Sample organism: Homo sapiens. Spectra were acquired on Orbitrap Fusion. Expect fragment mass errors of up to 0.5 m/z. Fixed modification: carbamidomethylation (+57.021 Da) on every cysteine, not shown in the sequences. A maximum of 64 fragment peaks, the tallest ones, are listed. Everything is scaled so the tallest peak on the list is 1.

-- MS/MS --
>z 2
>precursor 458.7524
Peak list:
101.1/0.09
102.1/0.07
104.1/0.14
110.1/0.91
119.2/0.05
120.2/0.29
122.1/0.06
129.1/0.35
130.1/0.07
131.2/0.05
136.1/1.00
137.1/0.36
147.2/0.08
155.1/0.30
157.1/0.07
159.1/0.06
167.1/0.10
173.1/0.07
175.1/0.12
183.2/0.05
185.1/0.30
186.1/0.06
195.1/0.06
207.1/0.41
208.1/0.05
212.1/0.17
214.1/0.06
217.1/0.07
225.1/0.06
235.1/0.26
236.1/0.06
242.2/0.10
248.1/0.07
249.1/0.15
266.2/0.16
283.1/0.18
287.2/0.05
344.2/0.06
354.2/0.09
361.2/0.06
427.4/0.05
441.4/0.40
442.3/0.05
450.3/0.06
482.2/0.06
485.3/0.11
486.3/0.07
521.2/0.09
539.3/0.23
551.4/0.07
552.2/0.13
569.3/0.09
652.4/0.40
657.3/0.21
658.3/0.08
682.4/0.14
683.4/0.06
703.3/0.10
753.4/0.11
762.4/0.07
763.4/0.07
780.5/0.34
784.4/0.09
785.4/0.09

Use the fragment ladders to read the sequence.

The 2+ precursor at m/z 458.7524 corresponds to a neutral mass of 915.490 Da.

y ions: C-terminus first, starting mass water plus a proton (19.018):
y? 155.1: +136.1 = an open gap
y? 212.1: +57.0 = G
y? 283.1: +71.0 = A
y? 354.2: +71.1 = A
y? 441.4: +87.2 = S
y? 569.3: +127.9 = K/Q
y? 682.4: +113.1 = L/I
y? 753.4: +71.0 = A
From: last y ion; to: whole peptide (MH+); difference: 163.1 = Y

b ladder, read from the N-terminal end, beginning with a proton (1.007):
b2 235.1: +234.1 = a gap that fits A + Y, or F + S, or H + P, or M(+15.99) + S (order open)
b? 762.4: +527.3 = an open gap
Remaining mass between the last b ion and MH+ - H2O: 136.1 = an open gap

From these steps alone: YAL(K/Q)SAAG<136.1>. Mass does not tell L from I, so L stands for either.

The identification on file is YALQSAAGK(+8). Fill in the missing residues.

K(+8) weighs 136.109, for the gap of 136.1.
Total: 915.491 Da calculated, 915.490 Da from the precursor.

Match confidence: near certain
Labelled peaks:
y1+	155.1
y2+	212.1
y3+	283.1
y4+	354.2
y5+	441.4
y6+	569.3
y7+	682.4
y8+	753.4
b2+	235.1
b8+	762.4
y2-NH3+	195.1
y3-NH3+	266.2
y6-H2O+	551.4
y6-NH3+	552.2
b2-H2O+	217.1
a2+	207.1
y5+ iso1	442.3
y7+ iso1	683.4